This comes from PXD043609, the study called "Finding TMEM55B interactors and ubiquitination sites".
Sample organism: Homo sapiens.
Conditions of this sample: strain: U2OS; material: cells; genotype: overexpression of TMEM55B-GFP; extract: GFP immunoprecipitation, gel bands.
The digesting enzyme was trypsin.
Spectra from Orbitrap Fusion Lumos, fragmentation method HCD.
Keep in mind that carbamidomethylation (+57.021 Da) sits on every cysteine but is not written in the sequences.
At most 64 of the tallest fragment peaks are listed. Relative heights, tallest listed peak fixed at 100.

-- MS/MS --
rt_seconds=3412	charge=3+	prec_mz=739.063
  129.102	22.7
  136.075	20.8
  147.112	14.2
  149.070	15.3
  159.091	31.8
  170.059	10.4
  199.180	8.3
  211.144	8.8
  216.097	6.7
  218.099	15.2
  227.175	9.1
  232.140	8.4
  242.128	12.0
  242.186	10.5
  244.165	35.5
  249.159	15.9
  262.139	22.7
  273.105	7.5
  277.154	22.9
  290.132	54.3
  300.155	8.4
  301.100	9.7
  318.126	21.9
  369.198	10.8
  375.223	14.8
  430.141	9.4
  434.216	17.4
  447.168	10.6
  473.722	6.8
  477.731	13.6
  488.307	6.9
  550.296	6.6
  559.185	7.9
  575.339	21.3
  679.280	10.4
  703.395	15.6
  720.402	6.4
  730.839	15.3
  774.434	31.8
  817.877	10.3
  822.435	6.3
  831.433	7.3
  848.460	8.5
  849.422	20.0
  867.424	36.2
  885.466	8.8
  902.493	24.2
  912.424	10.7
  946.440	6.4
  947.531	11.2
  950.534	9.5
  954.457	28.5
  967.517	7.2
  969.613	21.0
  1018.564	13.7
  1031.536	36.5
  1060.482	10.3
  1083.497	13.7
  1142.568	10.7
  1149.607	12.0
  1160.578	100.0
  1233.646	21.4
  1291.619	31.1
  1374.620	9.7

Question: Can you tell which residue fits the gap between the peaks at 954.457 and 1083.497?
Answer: Delta = 129.040; match: glutamate (E) (residue mass 129.043).

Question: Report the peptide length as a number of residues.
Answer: Residues: 19.

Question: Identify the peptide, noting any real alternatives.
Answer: YLLKPLIGAYESPCQLHGR (prob. 99%)

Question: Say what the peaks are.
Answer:
136.075: Imm-Y
232.140: y2
249.159: a2
277.154: b2
369.198: y3
434.216: y7^2+
477.731: y8^2+
849.422: y15^2+
867.424: y7
954.457: y8
969.613: b9
1083.497: y9
1374.620: y12

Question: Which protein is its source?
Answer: WD repeat-containing protein 81 (WDR81, Q562E7), residues 961 to 979.

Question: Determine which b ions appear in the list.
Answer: b2 and b9.

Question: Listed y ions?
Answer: y2, y3, y7, y8, y9, y12 and y15.

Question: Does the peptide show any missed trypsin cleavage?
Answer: No site was missed.